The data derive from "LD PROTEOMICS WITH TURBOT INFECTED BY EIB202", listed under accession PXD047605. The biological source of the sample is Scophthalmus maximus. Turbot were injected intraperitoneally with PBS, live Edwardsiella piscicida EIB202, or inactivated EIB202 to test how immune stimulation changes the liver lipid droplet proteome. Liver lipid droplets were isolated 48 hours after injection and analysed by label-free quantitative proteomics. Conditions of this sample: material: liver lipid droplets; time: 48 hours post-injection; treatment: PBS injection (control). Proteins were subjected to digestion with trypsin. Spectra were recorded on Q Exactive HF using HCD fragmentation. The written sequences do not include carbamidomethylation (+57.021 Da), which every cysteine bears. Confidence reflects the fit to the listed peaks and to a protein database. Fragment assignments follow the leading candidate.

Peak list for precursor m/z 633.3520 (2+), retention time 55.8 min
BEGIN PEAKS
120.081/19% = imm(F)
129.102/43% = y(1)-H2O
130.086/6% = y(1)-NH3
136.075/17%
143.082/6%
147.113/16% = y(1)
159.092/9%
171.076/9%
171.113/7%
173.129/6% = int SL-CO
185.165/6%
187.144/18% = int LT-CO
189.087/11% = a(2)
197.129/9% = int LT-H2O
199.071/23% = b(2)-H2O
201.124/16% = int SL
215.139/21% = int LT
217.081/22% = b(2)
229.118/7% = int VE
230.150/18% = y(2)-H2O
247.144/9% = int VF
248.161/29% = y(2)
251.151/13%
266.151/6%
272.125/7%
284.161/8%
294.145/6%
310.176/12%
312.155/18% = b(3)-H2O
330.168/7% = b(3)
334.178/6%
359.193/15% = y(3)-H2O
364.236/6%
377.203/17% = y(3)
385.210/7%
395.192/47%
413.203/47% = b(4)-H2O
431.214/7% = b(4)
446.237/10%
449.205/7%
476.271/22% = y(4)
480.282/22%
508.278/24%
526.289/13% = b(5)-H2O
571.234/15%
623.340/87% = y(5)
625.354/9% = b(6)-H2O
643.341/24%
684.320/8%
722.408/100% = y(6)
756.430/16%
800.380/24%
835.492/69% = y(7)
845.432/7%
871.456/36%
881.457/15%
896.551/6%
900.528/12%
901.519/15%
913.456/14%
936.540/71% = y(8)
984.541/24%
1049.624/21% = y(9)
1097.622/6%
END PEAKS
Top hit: ESLTLVFVETK, very strong, 99%
Mods: none
Theoretical neutral mass: 1264.6915 Da
Precursor error: -1.6 ppm
Backbone bonds with an ion: 9 of 10
Observed mass: 1264.689 Da
Probable second peptide in the scan: TKPTDQELLDLYGLYK (3+), giving y(2) 310.176, y(4) 480.282, y(5) 643.341, y(6) 756.430, b(7) 800.380, y(7) 871.456, b(8) 913.456, y(8) 984.541, y(9) 1097.622